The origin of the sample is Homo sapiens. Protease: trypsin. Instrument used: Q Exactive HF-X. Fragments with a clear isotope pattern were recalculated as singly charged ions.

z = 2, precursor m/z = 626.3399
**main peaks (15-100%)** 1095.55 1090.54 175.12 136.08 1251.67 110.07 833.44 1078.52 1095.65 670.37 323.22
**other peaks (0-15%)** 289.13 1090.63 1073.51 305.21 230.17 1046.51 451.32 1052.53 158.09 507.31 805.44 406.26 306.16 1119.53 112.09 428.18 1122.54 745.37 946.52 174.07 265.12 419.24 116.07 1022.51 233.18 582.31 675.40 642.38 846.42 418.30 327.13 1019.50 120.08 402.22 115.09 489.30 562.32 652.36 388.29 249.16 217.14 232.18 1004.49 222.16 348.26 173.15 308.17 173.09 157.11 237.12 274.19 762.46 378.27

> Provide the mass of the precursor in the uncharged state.
The value is 1250.665 Da, the product of (m/z − 1.00728) and 2.

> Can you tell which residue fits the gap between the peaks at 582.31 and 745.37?
With a residue mass of 163.06, tyrosine (Y) matches the gap of 163.06.

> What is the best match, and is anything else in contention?
(+304.21)-TTYYIMR
Assignment confidence: confident, 99%

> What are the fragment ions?
112.09 is imm(R-NH3) | 136.08 is imm(Y) | 157.11 is y1-H2O | 158.09 is y1-NH3 | 175.12 is y1 | 289.13 is y2-NH3 | 305.21 is intact tag | 306.16 is y2 | 378.27 is a1 | 402.22 is y3-NH3 | 406.26 is b1 | 419.24 is y3 | 428.18 is internal-TYY | 489.30 is b2-H2O | 507.31 is b2 | 582.31 is y4 | 642.38 is a3 | 652.36 is b3-H2O | 670.37 is b3 | 745.37 is y5 | 805.44 is a4 | 833.44 is b4 | 846.42 is y6 | 946.52 is b5 | 1251.67 is parent

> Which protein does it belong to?
Phosphoglucomutase-like protein 5 (PGM5, Q15124), residues 442 to 448.

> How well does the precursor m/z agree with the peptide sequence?
Computed m/z 626.3400, giving -0.1 ppm error.